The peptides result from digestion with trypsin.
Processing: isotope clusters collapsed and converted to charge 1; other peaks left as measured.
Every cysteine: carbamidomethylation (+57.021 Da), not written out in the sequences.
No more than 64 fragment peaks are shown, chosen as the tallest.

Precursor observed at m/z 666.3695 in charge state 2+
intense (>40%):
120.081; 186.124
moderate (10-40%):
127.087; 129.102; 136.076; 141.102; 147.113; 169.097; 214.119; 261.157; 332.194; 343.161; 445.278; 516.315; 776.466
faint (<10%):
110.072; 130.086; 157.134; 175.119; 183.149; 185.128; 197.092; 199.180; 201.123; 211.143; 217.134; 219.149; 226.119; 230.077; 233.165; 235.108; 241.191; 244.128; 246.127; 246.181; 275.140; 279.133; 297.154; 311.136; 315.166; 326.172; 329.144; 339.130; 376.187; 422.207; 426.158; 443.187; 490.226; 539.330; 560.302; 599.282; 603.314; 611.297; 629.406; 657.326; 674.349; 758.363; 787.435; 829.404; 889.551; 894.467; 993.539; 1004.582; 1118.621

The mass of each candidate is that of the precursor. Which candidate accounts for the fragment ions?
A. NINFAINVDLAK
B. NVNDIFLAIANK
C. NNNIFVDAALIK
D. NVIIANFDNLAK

B, sequence NVNDIFLAIANK.

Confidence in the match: confident
Labelled peaks: 147.113: y1, 261.157: y2, 332.194: y3, 445.278: y4, 516.315: y5, 629.406: y6, 776.466: y7, 889.551: y8, 1004.582: y9, 1118.621: y10, 214.119: b2, 443.187: b4, 129.102: y1-H2O, 130.086: y1-NH3, 244.128: y2-NH3, 315.166: y3-NH3, 197.092: b2-NH3, 311.136: b3-NH3, 426.158: b4-NH3, 186.124: a2, 157.134: internal LA-CO, 185.128: internal LA, 230.077: internal ND, 329.144: internal VND, 343.161: internal NDI, 376.187: internal DIF, 120.081: immonium F